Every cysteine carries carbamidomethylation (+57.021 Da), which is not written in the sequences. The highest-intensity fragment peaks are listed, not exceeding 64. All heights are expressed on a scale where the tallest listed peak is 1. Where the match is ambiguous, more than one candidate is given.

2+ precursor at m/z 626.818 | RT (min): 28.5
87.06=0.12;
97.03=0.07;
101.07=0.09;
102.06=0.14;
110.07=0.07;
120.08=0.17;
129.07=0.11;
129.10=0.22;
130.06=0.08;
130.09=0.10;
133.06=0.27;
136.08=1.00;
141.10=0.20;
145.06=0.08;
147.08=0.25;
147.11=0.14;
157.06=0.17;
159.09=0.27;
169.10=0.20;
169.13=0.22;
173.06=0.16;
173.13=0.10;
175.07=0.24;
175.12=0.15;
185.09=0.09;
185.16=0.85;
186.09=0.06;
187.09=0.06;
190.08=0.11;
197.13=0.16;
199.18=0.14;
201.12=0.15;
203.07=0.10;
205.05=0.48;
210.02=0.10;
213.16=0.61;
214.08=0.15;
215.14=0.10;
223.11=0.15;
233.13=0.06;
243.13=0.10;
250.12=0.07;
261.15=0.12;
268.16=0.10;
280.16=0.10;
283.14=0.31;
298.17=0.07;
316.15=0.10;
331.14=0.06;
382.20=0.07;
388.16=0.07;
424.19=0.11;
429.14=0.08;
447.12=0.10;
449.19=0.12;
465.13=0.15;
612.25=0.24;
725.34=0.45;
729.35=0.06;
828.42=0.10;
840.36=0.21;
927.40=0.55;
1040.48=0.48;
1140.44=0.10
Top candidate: VLLSDLYCNR
Match confidence: strong, 90%
PTMs: only the fixed ones; Molecular formula: C54H89N15O17S; Calculated monoisotopic mass: 1251.6282 Da; Matched intensity: 41%; From protein: Tetratricopeptide repeat protein, putative (PF3D7_1108900, Q8IIR4); Position in protein: 209-218; Observed mass: 1251.621 Da
Interpreted peaks: immonium N 87.06, immonium Y 136.08, y1 175.12, a2 185.16, b2 213.16, internal-LSD 316.15, y3 449.19, y4 612.25, y5 725.34, y6 840.36, y7 927.40, y8 1040.48

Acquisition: The sample was obtained from Plasmodium falciparum 3D7. Sample details: treatment: Myc-Trap immunoprecipitation; extract: anti-Myc immunoprecipitate eluate. Peptides were generated by digestion with trypsin. MS/MS on Q Exactive HF, fragmentation by HCD.